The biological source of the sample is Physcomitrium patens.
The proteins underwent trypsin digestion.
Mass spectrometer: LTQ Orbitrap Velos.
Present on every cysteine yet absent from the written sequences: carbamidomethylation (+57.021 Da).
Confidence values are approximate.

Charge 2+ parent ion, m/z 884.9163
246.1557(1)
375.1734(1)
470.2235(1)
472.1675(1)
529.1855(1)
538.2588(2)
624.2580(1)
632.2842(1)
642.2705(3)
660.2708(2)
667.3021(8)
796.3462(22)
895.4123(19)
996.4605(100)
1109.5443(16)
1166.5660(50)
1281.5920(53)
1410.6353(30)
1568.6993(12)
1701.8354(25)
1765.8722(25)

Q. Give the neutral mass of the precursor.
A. 1767.818 Da, from (m/z − 1.00728) × 2.

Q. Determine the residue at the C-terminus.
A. R = arginine.

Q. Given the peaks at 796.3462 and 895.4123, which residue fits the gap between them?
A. Observed 99.0661, residue mass 99.0684, matched to valine (V).

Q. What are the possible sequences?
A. LSGTEDGITVEEYEAR, probability 0.99

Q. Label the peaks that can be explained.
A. 246.16 = y2, 470.22 = b5-H2O, 538.26 = y4, 642.27 = b7-H2O, 667.30 = y5, 796.35 = y6, 895.41 = y7, 996.46 = y8, 1109.54 = y9, 1166.57 = y10, 1281.59 = y11, 1410.64 = y12, 1568.70 = y14

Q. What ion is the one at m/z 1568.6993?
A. The peak at m/z 1568.6993 comes from y14, that is, the last 14 residues (GTEDGITVEEYEAR), charge 1+.

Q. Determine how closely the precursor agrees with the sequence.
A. Error in ppm: +1.0 (calculated m/z 884.9154).

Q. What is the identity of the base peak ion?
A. The m/z 996.4605 peak is y8, meaning the last 8 residues (TVEEYEAR), charge 1+.

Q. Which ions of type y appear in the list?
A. y2, y4, y5, y6, y7, y8, y9, y10, y11, y12 and y14.